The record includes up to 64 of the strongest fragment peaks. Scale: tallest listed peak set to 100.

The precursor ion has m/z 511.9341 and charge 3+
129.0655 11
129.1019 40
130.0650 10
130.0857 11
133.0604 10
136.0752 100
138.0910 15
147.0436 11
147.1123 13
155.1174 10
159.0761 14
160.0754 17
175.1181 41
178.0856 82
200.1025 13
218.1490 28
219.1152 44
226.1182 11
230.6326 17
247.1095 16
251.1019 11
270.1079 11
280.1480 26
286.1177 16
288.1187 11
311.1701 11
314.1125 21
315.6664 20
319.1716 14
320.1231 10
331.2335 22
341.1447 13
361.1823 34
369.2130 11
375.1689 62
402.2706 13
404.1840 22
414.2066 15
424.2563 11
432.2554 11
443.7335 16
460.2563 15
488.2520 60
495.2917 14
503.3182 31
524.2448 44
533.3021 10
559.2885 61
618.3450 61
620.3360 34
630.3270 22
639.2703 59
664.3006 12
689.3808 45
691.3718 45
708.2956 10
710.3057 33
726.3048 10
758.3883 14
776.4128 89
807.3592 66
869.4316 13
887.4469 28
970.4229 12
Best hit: M[Oxidation]VQIAAQSADTALAK
Probability: 0.99
Molecular formula: C64H112N18O23S | Calculated mass: 1532.7868 Da | Error: -4.1 ppm | Bond coverage: 13 of 14 | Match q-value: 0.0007 | Species: Nitrososphaera viennensis | Observed mass: 1532.780 Da
Annotation:
y1-H2O 129.10
y1-NH3 130.09
y1 147.11
y2 218.15
a2 219.12
b2 247.11
int ADT-H2O 270.11
int ADT 288.12
b3-CH4SO 311.17
y3 331.23
b3 375.17
y4 402.27
b4-CH4SO 424.26
y9-H2O^2 443.73
a4 460.26
b4 488.25
b5-CH4SO 495.29
y5 503.32
b5 559.29
y6 618.35
b6 630.33
y7 689.38
b7 758.39
y8 776.41
y9-NH3 887.45

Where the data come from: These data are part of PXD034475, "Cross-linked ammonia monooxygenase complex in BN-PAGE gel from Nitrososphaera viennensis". In terms of species, the sample is from Nitrososphaera viennensis EN76. The peptides come from proteins digested with trypsin. Spectra were recorded on Q Exactive HF using HCD fragmentation.